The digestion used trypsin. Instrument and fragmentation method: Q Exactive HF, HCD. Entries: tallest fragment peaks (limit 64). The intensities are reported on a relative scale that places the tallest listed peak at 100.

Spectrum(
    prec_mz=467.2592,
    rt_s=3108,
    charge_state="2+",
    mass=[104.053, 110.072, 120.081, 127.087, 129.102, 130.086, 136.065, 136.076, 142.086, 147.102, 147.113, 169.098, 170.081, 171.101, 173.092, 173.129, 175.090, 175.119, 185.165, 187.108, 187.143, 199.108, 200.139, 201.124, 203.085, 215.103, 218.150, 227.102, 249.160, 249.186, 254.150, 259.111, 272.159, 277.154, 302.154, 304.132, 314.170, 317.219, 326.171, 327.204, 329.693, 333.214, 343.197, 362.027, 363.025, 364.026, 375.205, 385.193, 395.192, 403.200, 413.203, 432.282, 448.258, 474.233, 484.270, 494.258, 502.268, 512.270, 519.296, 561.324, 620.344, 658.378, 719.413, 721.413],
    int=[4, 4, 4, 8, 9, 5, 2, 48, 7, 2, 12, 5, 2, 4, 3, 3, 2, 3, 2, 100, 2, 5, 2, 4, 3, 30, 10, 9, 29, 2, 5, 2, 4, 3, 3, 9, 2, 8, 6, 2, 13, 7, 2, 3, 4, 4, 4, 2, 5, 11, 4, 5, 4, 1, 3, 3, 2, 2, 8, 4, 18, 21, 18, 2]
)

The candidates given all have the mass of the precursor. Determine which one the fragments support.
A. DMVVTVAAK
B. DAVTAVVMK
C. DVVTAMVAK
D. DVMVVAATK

C (DVVTAMVAK). For the b and y ions, the match counts are 2 for A, 1 for B, 9 for C and 3 for D.

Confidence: 0.99
Peak identities:
104.053: imm. M
129.102: y(1)-H2O
130.086: y(1)-NH3
147.113: y(1)
173.092: internal TA
175.090: internal AM-CO
187.108: a(2)
200.139: y(2)-H2O
201.124: y(2)-NH3
203.085: internal AM
215.103: b(2)
218.150: y(2)
254.150: internal VTA-H2O
272.159: internal VTA
302.154: internal AMV
304.132: internal TAM
314.170: b(3)
317.219: y(3)
403.200: internal VTAM
448.258: y(4)
502.268: y(5)-NH3
519.296: y(5)
620.344: y(6)
719.413: y(7)